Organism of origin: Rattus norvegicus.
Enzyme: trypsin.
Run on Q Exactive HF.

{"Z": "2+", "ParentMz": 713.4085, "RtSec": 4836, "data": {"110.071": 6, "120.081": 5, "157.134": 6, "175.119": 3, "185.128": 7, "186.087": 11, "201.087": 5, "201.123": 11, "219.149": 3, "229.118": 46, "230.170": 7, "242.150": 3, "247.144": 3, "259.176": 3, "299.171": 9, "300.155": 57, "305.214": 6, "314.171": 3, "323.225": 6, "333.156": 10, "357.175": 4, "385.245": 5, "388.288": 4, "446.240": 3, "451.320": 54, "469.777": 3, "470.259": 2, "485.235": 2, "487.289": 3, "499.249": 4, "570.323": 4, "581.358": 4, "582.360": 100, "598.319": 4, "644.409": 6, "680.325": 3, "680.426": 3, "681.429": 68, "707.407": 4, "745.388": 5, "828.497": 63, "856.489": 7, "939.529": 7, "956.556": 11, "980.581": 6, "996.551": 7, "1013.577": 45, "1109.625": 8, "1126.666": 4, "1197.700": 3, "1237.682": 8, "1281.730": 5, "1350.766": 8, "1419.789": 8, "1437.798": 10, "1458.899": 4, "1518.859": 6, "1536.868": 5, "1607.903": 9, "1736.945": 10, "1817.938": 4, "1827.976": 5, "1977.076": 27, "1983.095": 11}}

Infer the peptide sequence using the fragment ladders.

The precursor ion (m/z 713.4085, charge 2+) has a neutral mass of 1424.802 Da.

The y series goes from the C-terminus, and its starting value is water plus a proton (19.018):
y1 451.320: +432.302 = K(+304.21)
y2 582.360: +131.040 = M
y3 681.429: +99.069 = V
y4 828.497: +147.068 = F
y5 956.556: +128.059 = Q
y6 1013.577: +57.021 = G
y7 1126.666: +113.089 = L/I
y8 1197.700: +71.034 = A
MH+ exceeds the last y ion by 228.11, corresponding to tentatively D + L/I, or E + V, or M + P, order unknown

b ions: N-terminus first, starting mass one proton (1.007):
b2 229.118: +228.111 = tentatively D + L/I, or E + V, or M + P, order unknown
b3 300.155: +71.037 = A
b5 470.259: +170.104 = tentatively A + V, or G + L/I, order unknown
b6 598.319: +128.060 = Q
b7 745.388: +147.069 = F
From: last b ion; to: whole peptide (MH+ - H2O); difference: 662.41 = a stretch of undetermined residues

The steps fix {228.111}ALGQFVMK[TMTpro], where a mass stands for residues that they leave open. I and L are not distinguished.

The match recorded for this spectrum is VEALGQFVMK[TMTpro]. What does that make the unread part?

- VE: calculated 228.111, observed 228.111
The peptide's calculated mass is 1424.802 Da.

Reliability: high
Annotated peaks: y(1) 451.320 | y(2) 582.360 | y(3) 681.429 | y(4) 828.497 | y(5) 956.556 | y(6) 1013.577 | y(7) 1126.666 | y(8) 1197.700 | b(2) 229.118 | b(3) 300.155 | b(5) 470.259 | b(6) 598.319 | b(7) 745.388 | y(5)-NH3 939.529 | y(6)-NH3 996.551 | y(7)-NH3 1109.625 | a(2) 201.123 | a(6) 570.323 | int. AL-CO 157.134 | int. AL 185.128 | int. GQ 186.087 | int. EA 201.087 | int. FV-CO 219.149 | int. ALG 242.150 | int. FV 247.144 | int. LGQ 299.171 | int. EAL 314.171 | int. GQF 333.156 | int. LGQF 446.240 | imm(F) 120.081 | cleaved tag 305.214